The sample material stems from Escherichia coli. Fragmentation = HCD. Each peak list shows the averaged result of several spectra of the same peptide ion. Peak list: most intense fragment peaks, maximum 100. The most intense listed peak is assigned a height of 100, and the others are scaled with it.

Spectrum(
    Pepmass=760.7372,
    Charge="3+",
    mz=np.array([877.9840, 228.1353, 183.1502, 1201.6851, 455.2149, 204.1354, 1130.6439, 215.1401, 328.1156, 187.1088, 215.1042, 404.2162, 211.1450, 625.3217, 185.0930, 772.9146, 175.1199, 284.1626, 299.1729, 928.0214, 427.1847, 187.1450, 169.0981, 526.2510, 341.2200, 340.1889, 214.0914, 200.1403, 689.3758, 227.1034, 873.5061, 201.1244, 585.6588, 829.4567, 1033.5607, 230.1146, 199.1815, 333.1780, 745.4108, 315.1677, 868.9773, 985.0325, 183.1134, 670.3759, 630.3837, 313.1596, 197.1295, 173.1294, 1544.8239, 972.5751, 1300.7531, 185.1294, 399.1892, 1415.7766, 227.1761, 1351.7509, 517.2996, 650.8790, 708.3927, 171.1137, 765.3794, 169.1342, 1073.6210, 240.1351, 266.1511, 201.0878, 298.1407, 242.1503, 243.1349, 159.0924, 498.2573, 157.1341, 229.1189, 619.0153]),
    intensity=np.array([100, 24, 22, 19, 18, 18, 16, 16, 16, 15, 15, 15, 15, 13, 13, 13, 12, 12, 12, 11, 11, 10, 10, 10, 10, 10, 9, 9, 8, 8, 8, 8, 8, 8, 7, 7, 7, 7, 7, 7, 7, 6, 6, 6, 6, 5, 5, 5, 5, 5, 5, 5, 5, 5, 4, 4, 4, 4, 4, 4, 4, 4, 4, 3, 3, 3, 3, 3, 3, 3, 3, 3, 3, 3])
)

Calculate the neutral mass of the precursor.
2279.190 Da, where the mass equals 3 times (m/z − 1.00728).

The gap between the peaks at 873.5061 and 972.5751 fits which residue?
The match is valine (V): gap 99.0690, residue mass 99.0684.

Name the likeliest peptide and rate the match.
VDPDVPIEDVAGTVKDLIAEGK (99%)

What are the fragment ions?
int. IA-CO	157.13
int. VP-CO	169.13
int. VA	171.11
int. TV-CO	173.13
int. TV-H2O	183.11
int. PI-CO	183.15
int. IA	185.13
a2	187.11
int. VP	197.13
int. LI-CO	199.18
int. AE	201.09
int. TV	201.12
y2	204.14
int. PI	211.15
b2	215.10
int. IE-CO	215.14
int. LI	227.18
int. VAG	228.14
int. DL	229.12
int. AGT	230.11
int. IE	243.13
a3	284.16
y3-H2O	315.17
int. DPD	328.12
y3	333.18
int. PIE	340.19
a4	399.19
y4	404.22
b4	427.18
int. PIED	455.21
a5	498.26
y5	517.30
b5	526.25
int. PIEDVA	625.32
y6	630.38
y13++	650.88
y20+++	689.38
y14++	708.39
y7	745.41
y15++	772.91
y16++	829.46
y17-H2O++	868.98
y8	873.51
y17++	877.98
y9	972.58
y19++	985.03
y20++	1033.56
y10	1073.62
y11	1130.64
y12	1201.69
y13	1300.75
y14	1415.78
y15	1544.82